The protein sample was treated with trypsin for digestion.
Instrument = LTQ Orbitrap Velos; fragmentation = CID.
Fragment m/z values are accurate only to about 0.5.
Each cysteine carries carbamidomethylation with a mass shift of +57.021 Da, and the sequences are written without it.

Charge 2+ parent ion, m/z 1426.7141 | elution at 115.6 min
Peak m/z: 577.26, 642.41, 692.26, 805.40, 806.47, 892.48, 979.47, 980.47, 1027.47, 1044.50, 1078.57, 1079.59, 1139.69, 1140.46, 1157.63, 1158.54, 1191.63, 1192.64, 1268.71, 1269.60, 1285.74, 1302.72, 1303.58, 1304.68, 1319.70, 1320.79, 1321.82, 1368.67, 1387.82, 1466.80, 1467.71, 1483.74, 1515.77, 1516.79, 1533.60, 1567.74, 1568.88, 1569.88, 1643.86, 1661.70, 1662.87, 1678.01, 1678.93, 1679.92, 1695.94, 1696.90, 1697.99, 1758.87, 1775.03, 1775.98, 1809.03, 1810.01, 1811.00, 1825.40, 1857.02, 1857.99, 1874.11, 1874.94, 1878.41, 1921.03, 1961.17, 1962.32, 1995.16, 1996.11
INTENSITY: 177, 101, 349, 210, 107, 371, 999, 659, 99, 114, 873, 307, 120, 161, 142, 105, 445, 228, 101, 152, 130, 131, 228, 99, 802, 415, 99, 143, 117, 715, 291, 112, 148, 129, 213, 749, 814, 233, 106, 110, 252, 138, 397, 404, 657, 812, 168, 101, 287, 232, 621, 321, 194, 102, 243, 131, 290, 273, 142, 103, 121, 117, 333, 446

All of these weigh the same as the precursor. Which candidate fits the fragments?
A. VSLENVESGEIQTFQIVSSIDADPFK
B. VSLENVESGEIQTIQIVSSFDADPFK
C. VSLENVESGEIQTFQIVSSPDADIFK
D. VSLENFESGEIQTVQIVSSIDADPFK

Which one? A, VSLENVESGEIQTFQIVSSIDADPFK.

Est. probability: 99%
Fragment annotation: y5 at 577.26, y6 at 692.26, y7 at 805.40, y8 at 892.48, y9 at 979.47, y10 at 1078.57, y11 at 1191.63, y12 at 1319.70, y13 at 1466.80, y14 at 1567.74, y15 at 1695.94, y16 at 1809.03, y18 at 1995.16, b6 at 642.41, b10 at 1044.50, b11 at 1157.63, b12 at 1285.74, b15 at 1661.70, b16 at 1775.03, b17 at 1874.11, b18 at 1961.17, y12-NH3 at 1302.72, y17-NH3 at 1921.03, b10-NH3 at 1027.47, b11-H2O at 1139.69, b11-NH3 at 1140.46, b12-NH3 at 1268.71, b13-H2O at 1368.67, b14-H2O at 1515.77, b15-H2O at 1643.86, b17-NH3 at 1857.02, y7 13C at 806.47, y9 13C at 980.47, y10 13C at 1079.59, b11 13C at 1158.54, y11 13C at 1192.64, y12 13C at 1320.79, y13 13C at 1467.71, y14 13C at 1568.88, y15 13C at 1696.90, b16 13C at 1775.98, y16 13C at 1810.01, b17-NH3 13C at 1857.99, b17 13C at 1874.94, b18 13C at 1962.32, y18 13C at 1996.11